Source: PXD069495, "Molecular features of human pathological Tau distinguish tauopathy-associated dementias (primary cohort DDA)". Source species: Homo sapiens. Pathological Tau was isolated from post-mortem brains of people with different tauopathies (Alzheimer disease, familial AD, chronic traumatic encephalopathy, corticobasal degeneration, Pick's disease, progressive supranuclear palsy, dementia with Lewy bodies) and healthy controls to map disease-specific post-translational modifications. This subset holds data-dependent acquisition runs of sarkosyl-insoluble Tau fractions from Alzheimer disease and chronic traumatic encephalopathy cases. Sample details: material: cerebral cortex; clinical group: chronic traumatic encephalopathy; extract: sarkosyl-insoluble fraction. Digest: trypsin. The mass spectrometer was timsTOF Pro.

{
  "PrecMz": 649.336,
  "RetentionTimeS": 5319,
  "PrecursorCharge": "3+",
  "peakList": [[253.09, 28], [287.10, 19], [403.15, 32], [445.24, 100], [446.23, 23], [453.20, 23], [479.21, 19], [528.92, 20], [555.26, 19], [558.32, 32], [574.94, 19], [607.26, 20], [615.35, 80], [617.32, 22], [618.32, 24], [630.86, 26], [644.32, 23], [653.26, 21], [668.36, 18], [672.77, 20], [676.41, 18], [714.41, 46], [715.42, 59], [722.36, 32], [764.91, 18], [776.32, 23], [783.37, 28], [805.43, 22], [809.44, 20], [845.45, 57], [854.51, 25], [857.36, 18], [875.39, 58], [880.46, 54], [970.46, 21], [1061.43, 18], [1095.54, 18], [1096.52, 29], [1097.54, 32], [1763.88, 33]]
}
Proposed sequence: TIEEC[+71.0371]EVILMVGLPGSGK, 90%
Molecular formula: C84H144N20O28S2
Share of listed intensity explained: 36%
Protein's organism: Homo sapiens
Residues whose order the peaks leave open: T1-E6, P14-K18
Fragment matches:
mz,ion
445.24,y5
558.32,y6
615.35,y7
714.41,y8
845.45,y9
776.32,b6
875.39,b7
857.36,b7-H2O
970.46,b8-H2O